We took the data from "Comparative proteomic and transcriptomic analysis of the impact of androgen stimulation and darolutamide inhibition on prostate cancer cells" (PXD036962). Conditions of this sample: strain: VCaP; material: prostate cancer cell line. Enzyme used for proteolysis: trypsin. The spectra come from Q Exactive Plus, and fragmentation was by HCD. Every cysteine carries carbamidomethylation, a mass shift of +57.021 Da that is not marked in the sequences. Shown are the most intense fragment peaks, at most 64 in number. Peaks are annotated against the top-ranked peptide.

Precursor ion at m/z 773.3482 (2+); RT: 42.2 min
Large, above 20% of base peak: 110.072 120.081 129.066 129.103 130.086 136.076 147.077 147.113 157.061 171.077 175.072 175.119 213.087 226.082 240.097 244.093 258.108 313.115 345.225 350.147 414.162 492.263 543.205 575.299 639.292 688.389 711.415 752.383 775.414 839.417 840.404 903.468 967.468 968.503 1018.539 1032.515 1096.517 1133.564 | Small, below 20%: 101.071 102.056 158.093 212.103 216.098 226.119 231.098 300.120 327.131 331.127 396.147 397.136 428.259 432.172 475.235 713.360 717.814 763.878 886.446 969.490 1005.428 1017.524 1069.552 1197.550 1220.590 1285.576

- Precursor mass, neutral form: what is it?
  1544.682 Da, obtained as 2 × (m/z − 1.00728).

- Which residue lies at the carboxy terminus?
  Arginine, i.e. R.

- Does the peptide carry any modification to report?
  Yes, the peptide bears oxidation on M10 and oxidation on M11.

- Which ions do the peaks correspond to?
  - y1 +R, 175.12
- y3 +GL, 345.23
- y4 +M[+15.9949], 492.26
- y5 +M[+15.9949], 639.29
- y6 +L, 752.38
- y7 +S, 839.42
- y8 +Q, 967.47
- y9 +E, 1096.52
- y10 +T, 1197.55
- b2 +SS, 175.07
- y1-NH3, 158.09
- y4-NH3, 475.24
- y5-CH4SO, 575.30
- y7-CH4SO, 775.41
- y8-CH4SO, 903.47
- y9-CH4SO, 1032.52
- y10-CH4SO, 1133.56
- y11-CH4SO, 1220.59
- b2-H2O, 157.06
- b3-H2O, 244.09
- b4-H2O, 331.13
- b5-H2O, 432.17
- a2, 147.08
- imm(Q), 101.07
- imm(E), 102.06

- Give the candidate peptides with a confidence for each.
  SSSSTEQSLM[+15.9949]M[+15.9949]GLR
Chance of being right: 0.99

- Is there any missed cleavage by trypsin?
  Missed cleavages: none.

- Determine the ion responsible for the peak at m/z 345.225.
  m/z: 345.225 | Ion: y3 | Description: the last 3 residues (GLR), charge 1+